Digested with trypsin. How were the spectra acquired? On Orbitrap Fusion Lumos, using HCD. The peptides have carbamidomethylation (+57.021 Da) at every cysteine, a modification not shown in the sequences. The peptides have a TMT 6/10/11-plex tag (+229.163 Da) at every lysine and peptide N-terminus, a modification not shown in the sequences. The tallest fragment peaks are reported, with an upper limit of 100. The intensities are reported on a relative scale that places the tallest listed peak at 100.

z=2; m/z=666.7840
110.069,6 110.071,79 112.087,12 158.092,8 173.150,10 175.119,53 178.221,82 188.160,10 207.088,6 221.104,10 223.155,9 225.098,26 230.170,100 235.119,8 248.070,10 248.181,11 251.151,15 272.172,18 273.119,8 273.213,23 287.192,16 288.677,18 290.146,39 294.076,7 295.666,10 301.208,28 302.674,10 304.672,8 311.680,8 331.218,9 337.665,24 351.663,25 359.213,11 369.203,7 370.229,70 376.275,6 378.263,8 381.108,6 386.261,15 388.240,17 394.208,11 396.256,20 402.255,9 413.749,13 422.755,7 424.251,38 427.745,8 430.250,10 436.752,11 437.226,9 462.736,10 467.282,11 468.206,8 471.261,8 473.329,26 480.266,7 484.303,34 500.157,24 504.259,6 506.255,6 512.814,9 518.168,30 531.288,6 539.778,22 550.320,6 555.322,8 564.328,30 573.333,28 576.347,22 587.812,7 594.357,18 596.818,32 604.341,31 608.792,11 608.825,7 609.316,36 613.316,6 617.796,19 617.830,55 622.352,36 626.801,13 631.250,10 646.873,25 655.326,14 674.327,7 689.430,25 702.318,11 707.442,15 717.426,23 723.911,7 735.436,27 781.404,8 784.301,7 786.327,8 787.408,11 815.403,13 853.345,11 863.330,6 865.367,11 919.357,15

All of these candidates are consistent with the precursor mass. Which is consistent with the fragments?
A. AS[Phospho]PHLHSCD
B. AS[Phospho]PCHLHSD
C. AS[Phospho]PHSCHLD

A, which is AS[Phospho]PHLHSCD. b and y ion matches: 10 for A, 3 for B and 6 for C.

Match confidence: 99%
Matched peaks: 294.076 y2, 381.108 y3, 518.168 y4, 631.250 y5, 865.367 y7, 301.208 b1, 468.206 b2, 702.318 b4, 351.663 b4 2+, 815.403 b5, 500.157 y4-H2O, 370.229 b2-H3PO4, 467.282 b3-H3PO4, 604.341 b4-H3PO4, 302.674 b4-H3PO4 2+, 717.426 b5-H3PO4, 359.213 b5-H3PO4 2+, 427.745 b6-H3PO4 2+, 471.261 b7-H3PO4 2+, 273.213 a1, 674.327 a4, 787.408 a5, 617.796 parent-H3PO4 2+, 110.071 Imm-H, 230.170 tag ion